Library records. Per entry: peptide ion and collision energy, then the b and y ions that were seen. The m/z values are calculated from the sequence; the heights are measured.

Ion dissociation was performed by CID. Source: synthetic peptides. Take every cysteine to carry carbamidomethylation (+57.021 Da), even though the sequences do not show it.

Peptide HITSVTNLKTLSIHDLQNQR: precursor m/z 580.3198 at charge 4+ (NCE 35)
251.150 140 b2
417.220 50 y3
439.230 10 b4
455.728 130 y7^2+
484.935 20 y12^3+
512.270 20 y8^2+
515.963 100 b14^3+
522.630 20 y13^3+
538.298 40 b5
545.279 120 y4
548.311 40 b10^2+
554.305 320 b15^3+
555.786 50 y9^2+
560.644 30 y14^3+
592.000 20 b16^3+
594.327 20 y15^3+
604.854 10 b11^2+
612.328 40 y10^2+
627.350 40 y16^3+
634.686 40 b17^3+
639.346 40 b6
648.370 40 b12^2+
656.360 80 y17^3+
658.363 130 y5
662.852 270 y11^2+
690.043 999 y18^3+
704.912 60 b13^2+
726.900 90 y12^2+
727.738 280 y19^3+
753.389 50 b7
773.390 220 y6
783.442 40 y13^2+
840.463 40 y14^2+
866.473 80 b8
890.987 50 y15^2+
910.449 40 y7
940.521 20 y16^2+
984.037 30 y17^2+

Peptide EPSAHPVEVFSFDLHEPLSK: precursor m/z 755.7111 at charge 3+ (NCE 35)
234.145 67 y2
310.145 50 b6^2+
347.229 33 y3
355.695 166 y6^2+
359.680 33 b7^2+
385.172 33 b4
412.237 350 y7^2+
424.201 33 b8^2+
444.282 616 y4
469.751 166 y8^2+
473.735 33 b9^2+
522.231 50 b5
543.285 150 y9^2+
547.269 67 b10^2+
573.324 383 y5
586.801 200 y10^2+
590.785 67 b11^2+
619.283 83 b6
660.335 100 y11^2+
664.320 83 b12^2+
710.383 799 y6
718.352 366 b7
721.833 50 b13^2+
774.391 67 y13^2+
778.375 83 b14^2+
823.467 300 y7
846.904 67 b15^2+
847.394 83 b8
872.451 999 y15^2+
911.426 100 b16^2+
938.494 350 y8
940.981 200 y16^2+
946.463 250 b9
976.499 117 y17^2+
1016.494 67 b18^2+
1020.015 266 y18^2+
1060.010 350 b19^2+
1068.542 83 y19^2+
1085.563 150 y9
1172.595 133 y10
1180.563 17 b11
1319.663 50 y11

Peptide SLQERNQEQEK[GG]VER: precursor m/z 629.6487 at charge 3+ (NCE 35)
201.123 60 b2
304.162 130 y2
323.188 30 y4^2+
329.182 40 b3
387.709 20 y5^2+
403.230 250 y3
428.717 50 b7^2+
451.738 30 y6^2+
458.225 30 b4
493.239 100 b8^2+
516.259 30 y7^2+
557.268 549 b9^2+
580.289 40 y8^2+
614.326 110 b5
621.789 20 b10^2+
637.310 10 y9^2+
645.368 300 y4
715.361 190 y10^2+
728.369 90 b6
742.858 160 b11^2+
774.410 330 y5
779.882 400 y11^2+
792.392 80 b12^2+
843.911 999 y12^2+
856.427 270 b7
900.453 10 y13^2+
902.469 210 y6
985.470 160 b8
1031.512 60 y7
1113.528 60 b9
1242.571 50 b10

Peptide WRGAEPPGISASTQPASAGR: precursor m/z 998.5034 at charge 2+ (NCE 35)
343.188 50 b2
390.210 20 y4
400.209 20 b3
471.246 90 b4
558.299 80 y6
573.299 90 y12^2+
600.289 729 b5
650.336 10 y14^2+
655.828 10 b13^2+
686.358 20 y7
697.342 20 b6
698.863 140 y15^2+
719.857 10 b14^2+
768.384 10 b15^2+
787.406 30 y8
794.394 10 b7
803.902 10 b16^2+
847.418 10 b17^2+
851.416 20 b8
874.438 40 y9
882.937 20 b18^2+
945.475 40 y10
964.500 40 b9
1032.507 70 y11
1051.532 10 b10
1122.569 20 b11
1145.591 20 y12
1202.612 80 y13
1299.665 40 y14
1310.649 20 b13
1396.718 999 y15
1438.707 70 b14
1525.760 10 y16
1606.797 10 b16
1653.819 70 y18
1821.888 20 b19

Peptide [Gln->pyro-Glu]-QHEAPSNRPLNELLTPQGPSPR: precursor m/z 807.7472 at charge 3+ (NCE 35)
249.098 60 b2
369.698 40 y7^2+
378.141 160 b3
420.222 20 y8^2+
449.178 240 b4
452.207 10 b8^2+
456.257 20 y4
500.733 20 b9^2+
513.278 50 y5
557.275 10 b10^2+
614.297 50 b11^2+
641.337 20 y6
678.818 300 b12^2+
735.360 440 b13^2+
738.389 420 y7
747.306 10 b7
759.917 30 y14^2+
791.902 250 b14^2+
837.968 20 y15^2+
839.437 260 y8
842.426 120 b15^2+
894.989 10 y16^2+
903.407 40 b8
938.505 50 y17^2+
952.521 170 y9
954.982 40 b17^2+
983.492 30 b18^2+
987.032 999 y18^2+
1022.550 220 y19^2+
1065.605 40 y10
1087.072 140 y20^2+
1113.544 20 b10
1194.648 10 y11
1469.713 10 b13
1683.845 10 b15

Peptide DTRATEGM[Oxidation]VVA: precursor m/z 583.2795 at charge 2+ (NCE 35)
189.123 20 y2
439.687 10 b8^2+
475.242 30 y9^2+
489.221 280 b9^2+
492.249 20 y5
538.756 999 b10^2+
545.268 20 b5
674.310 30 b6
878.367 50 b8
977.436 180 b9

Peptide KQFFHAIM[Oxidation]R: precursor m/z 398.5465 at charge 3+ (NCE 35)
253.641 125 y4^2+
322.154 687 y2
344.682 937 b5^2+
380.200 437 b6^2+
435.238 500 y3
436.742 187 b7^2+
469.239 749 y7^2+
506.276 999 y4
533.269 874 y8^2+
551.298 187 b4
643.334 62 y5
688.357 62 b5

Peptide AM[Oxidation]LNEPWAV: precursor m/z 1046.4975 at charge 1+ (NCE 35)
375.203 30 y3
446.207 20 b4
472.255 669 y4
575.249 310 b5
601.298 80 y5
672.302 20 b6
715.341 50 y6
828.425 120 y7
858.381 360 b7
929.419 999 b8

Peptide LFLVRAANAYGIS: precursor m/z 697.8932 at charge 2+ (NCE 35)
261.160 20 b2
276.155 20 y3
374.244 20 b3
439.219 60 y4
473.312 10 b4
478.787 10 b9^2+
510.256 40 y5
511.275 10 y10^2+
560.319 40 b10^2+
567.817 20 y11^2+
588.830 390 b11^2+
624.299 70 y6
629.413 60 b5
641.351 40 y12^2+
645.372 999 b12^2+
766.373 20 y8
771.488 120 b7
885.531 100 b8
922.474 40 y9
956.568 160 b9
1021.543 20 y10
1119.631 160 b10
1134.627 20 y11
1176.652 230 b11

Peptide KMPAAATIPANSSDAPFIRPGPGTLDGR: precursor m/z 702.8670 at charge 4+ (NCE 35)
232.140 10 y2
392.723 30 b8^2+
441.249 10 b9^2+
461.589 90 y13^3+
476.768 20 b10^2+
485.269 20 y14^3+
499.270 20 b5
513.278 30 y10^2+
533.789 30 b11^2+
569.820 30 y11^2+
570.307 30 b6
577.305 60 b12^2+
581.632 20 y17^3+
619.646 30 y18^3+
620.821 40 b13^2+
643.354 30 y12^2+
671.354 160 b7
675.676 999 y20^3+
678.335 100 b14^2+
679.691 30 b20^3+
691.881 589 y13^2+
713.853 20 b15^2+
727.399 160 y14^2+
770.733 20 y23^3+
784.439 450 b8
794.412 20 y24^3+
828.429 200 y16^2+
835.914 10 b17^2+
850.442 40 y26^3+
869.448 10 y9
871.945 140 y17^2+
892.456 20 b18^2+
894.122 10 y27^3+
928.966 80 y18^2+
952.528 40 b10
964.485 30 y19^2+
1013.011 370 y20^2+
1066.571 10 b11